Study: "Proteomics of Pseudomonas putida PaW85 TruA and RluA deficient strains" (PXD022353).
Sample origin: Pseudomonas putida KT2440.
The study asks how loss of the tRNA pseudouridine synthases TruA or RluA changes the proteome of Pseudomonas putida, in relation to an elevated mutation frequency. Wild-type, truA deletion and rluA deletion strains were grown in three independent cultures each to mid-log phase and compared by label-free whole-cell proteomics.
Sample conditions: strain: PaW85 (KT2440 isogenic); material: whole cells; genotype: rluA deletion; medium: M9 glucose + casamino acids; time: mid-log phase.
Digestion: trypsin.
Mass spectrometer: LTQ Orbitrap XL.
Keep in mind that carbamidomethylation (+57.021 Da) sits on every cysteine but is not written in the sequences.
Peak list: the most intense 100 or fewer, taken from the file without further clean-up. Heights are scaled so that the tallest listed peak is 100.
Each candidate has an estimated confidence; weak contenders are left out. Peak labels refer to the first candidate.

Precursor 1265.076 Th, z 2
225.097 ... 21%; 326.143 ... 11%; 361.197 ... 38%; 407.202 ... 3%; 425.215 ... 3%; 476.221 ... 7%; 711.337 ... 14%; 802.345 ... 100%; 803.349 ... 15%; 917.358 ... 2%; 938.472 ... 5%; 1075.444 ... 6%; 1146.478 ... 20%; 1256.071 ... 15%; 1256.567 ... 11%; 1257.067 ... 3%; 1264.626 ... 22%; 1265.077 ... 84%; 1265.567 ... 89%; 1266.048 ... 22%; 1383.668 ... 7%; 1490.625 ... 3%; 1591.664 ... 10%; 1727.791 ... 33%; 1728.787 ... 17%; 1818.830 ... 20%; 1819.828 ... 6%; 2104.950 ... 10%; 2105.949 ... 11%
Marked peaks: 361.197 y2, 476.221 y3, 802.345 y6, 917.358 y7, 1075.444 y9, 1146.478 y10, 1490.625 y13, 1591.664 y14, 1818.830 y17, 2104.950 y20, 225.097 b2, 326.143 b3, 425.215 b4, 711.337 b7, 938.472 b10, 1383.668 b14, 1727.791 b18, 407.202 b4-18, 1256.071 precursor-18^2, 1265.077 precursor^2, 803.349 y6 13C, 1256.567 precursor-18^2 13C, 1257.067 precursor-18^2 13C2, 1728.787 b18 13C, 1819.828 y17 13C, 2105.949 y20 13C
Potential peptides:
1. SHTVSAQGGITCAIASADPNDDWR [99%]
Chemical formula: C104H161N33O39S
Bonds covered: 12 of 23
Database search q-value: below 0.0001
Organism: Pseudomonas putida
Observed mass: 2528.137 Da
Residues the ladder does not order: S1-H2, S5-Q7, G8-I10, C12-I14, S16-A17, P19-D21, W23-R24